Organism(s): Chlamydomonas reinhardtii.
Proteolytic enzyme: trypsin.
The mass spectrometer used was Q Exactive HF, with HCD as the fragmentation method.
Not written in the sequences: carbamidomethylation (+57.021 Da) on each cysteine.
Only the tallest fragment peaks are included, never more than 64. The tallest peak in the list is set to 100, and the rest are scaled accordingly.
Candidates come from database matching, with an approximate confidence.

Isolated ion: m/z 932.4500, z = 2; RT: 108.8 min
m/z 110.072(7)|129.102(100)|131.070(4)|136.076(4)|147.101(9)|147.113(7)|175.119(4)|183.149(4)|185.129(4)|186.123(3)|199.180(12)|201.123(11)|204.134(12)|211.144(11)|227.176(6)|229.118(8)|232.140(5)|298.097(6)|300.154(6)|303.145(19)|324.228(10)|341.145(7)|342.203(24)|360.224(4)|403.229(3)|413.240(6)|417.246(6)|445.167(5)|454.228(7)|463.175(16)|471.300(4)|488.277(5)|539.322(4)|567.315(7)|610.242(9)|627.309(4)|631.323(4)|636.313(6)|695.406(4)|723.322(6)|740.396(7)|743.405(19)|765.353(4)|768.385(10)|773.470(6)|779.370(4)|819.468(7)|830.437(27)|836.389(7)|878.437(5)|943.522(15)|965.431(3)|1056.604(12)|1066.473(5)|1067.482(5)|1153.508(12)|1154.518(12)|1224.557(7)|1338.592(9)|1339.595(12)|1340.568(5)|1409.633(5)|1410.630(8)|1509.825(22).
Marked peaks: 175.119 [y1], 232.140 [y2], 636.313 [y5], 765.353 [y6], 836.389 [y7], 965.431 [y8], 1066.473 [y9], 1153.508 [y10], 1224.557 [y11], 1338.592 [y12], 1409.633 [y13], 227.176 [b2], 342.203 [b3], 199.180 [a2], 1067.482 [y9 M+1], 1154.518 [y10 M+1], 1339.595 [y12 M+1], 1410.630 [y13 M+1]
Best match: LLDLANASTEAEFQEGR 0.90
Mods: none | Calculated mass: 1862.9010 Da | Error: -8.4 ppm | Backbone bonds with an ion: 13 of 16 | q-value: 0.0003 | Measured neutral mass: 1862.885 Da | Order not fixed by the main ion series: F13-E15